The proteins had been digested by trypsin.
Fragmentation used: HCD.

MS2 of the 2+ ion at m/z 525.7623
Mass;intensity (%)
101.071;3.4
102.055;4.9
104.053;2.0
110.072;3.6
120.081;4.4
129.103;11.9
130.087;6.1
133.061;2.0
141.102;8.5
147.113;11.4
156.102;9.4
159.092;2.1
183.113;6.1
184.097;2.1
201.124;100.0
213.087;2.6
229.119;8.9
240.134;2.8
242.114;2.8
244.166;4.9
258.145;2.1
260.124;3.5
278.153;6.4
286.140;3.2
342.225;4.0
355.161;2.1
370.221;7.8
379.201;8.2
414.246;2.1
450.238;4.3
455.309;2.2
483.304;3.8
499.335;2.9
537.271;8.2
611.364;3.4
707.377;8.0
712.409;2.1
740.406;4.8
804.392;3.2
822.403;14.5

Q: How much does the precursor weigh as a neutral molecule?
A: Result 1049.510 Da; calc: (m/z − 1.00728) × 2.

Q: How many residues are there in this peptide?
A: The peptide has 10 residues.

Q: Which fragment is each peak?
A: 104.053 = immonium M, 129.103 = y1-H2O, 130.087 = y1-NH3, 147.113 = y1, 201.124 = a2, 229.119 = b2, 240.134 = internal GLS-H2O, 242.114 = internal SAT-H2O, 258.145 = internal GLS, 260.124 = internal SAT, 278.153 = y2, 286.140 = internal IDG, 379.201 = y3, 450.238 = y4, 537.271 = y5, 707.377 = y7, 804.392 = y8-H2O, 822.403 = y8

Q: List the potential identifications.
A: DIDGLSATMK
Estimated confidence: 99%
Not ruled out: none found

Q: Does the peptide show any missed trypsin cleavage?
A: There are none.